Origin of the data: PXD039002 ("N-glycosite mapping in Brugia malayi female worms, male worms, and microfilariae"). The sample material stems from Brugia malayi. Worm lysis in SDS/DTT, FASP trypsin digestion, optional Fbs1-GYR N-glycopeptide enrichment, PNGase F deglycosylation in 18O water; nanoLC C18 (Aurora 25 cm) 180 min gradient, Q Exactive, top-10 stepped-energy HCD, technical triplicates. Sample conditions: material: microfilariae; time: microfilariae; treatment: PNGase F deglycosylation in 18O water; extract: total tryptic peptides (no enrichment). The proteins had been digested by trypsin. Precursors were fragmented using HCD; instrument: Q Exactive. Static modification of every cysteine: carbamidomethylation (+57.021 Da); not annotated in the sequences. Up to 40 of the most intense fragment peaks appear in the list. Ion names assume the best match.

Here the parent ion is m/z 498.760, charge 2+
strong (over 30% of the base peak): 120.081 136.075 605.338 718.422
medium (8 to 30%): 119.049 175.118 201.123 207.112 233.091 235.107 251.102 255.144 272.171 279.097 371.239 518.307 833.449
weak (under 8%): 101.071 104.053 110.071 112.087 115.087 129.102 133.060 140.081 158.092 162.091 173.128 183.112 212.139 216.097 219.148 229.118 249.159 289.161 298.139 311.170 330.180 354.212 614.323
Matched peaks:
- 175.118: y1
- 272.171: y2
- 371.239: y3
- 518.307: y4
- 605.338: y5
- 718.422: y6
- 833.449: y7
- 279.097: b2
- 158.092: y1-17
- 255.144: y2-17
- 354.212: y3-17
- 251.102: a2
- 173.128: int(IS-28)
- 183.112: int(IS-18)
- 201.123: int(IS)
- 207.112: int(SF-28)
- 229.118: int(DI)
- 235.107: int(SF)
- 112.087: imm R-17
- 120.081: imm F
- 136.075: imm Y
Likeliest peptide: YDISFVPR (very strong)
PTMs: none
Elemental formula: C47H69N11O13
Monoisotopic mass: 995.5076 Da
Matched intensity: 82%
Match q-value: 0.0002
From protein: BMA-FLN-2, isoform a (bma-fln-2, A0A0H5S7S3)
Protein positions: 1617-1624